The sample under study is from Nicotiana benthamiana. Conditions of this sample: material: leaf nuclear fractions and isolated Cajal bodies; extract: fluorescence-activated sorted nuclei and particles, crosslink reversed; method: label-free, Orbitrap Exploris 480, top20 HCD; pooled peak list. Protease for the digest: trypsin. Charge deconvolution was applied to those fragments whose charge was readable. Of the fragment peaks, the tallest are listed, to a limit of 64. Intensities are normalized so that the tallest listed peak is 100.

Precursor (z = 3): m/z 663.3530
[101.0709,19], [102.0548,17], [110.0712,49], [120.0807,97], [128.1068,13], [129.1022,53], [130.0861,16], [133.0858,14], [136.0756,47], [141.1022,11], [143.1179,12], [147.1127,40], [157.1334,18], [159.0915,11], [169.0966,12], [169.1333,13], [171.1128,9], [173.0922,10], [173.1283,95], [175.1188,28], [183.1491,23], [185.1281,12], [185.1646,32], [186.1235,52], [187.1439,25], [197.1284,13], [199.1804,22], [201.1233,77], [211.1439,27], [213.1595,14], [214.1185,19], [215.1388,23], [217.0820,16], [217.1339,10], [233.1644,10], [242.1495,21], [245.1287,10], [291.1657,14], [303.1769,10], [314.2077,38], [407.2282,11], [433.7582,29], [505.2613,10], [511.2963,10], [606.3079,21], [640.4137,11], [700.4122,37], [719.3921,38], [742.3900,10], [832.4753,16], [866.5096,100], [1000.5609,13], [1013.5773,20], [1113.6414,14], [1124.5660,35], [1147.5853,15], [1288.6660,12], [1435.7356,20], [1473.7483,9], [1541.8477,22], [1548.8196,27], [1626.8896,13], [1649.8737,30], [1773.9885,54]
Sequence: IQPFGQAVDAEILTDVSGK [probable]
Modified residues: none; Theoretical neutral mass: 1987.0262 Da; Explained intensity: 27%; Measured neutral mass: 1987.037 Da; Residues whose order the peaks leave open: I1-Q2, P3-A7, D9-E11, D15-V16, S17-G18
Matched peaks: 147.1127: y1 +K; 291.1657: y3 +SG; 505.2613: y5 +DV; 606.3079: y6 +T; 719.3921: y7 +L; 832.4753: y8 +I; 1147.5853: y11 +DAE; 242.1495: b2 +IQ; 742.3900: b7; 129.1022: y1-H2O; 130.0861: y1-NH3; 186.1235: y2-H2O; 101.0709: imm. Q; 102.0548: imm. E; 120.0807: imm. F